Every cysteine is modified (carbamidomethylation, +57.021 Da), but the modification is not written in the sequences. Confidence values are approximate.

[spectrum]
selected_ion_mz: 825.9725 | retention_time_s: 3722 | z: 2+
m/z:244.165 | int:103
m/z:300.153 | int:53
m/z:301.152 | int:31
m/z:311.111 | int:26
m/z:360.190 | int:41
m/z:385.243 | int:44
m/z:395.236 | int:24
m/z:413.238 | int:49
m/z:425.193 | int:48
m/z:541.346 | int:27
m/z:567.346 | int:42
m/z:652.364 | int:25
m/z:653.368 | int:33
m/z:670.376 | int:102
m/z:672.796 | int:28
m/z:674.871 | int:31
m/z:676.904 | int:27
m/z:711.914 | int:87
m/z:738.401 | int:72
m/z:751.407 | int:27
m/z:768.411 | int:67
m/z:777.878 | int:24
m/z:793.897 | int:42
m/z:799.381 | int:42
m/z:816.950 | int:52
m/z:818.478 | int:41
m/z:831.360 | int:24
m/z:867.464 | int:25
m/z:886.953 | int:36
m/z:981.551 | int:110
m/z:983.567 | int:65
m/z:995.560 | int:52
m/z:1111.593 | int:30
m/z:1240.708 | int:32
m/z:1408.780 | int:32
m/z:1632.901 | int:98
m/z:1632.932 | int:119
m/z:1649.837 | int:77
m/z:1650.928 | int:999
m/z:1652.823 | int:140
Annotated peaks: y2 +PK (244.17), y9 (981.55), y13²⁺ (711.91), b3 +EVA (300.15), b4 +I (413.24), b6 +KE (670.38), b6-H2O (652.36), a4 (385.24), parent-H2O²⁺ (816.95), parent (1650.93)
Proposed sequence: EVAIKEPLVDVVDPK (fairly high, 90%)
Chemical formula: C75H127N17O24; Precursor mass error: +3.9 ppm; Bond coverage: 5 of 14; Neutral mass: 1649.930 Da

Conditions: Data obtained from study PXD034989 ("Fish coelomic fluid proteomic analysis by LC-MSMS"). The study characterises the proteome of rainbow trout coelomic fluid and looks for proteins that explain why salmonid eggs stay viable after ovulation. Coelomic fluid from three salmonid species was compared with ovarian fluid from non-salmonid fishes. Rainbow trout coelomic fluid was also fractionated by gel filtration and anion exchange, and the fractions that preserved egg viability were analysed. Peptides were generated by digestion with trypsin. Instrument | timsTOF Pro.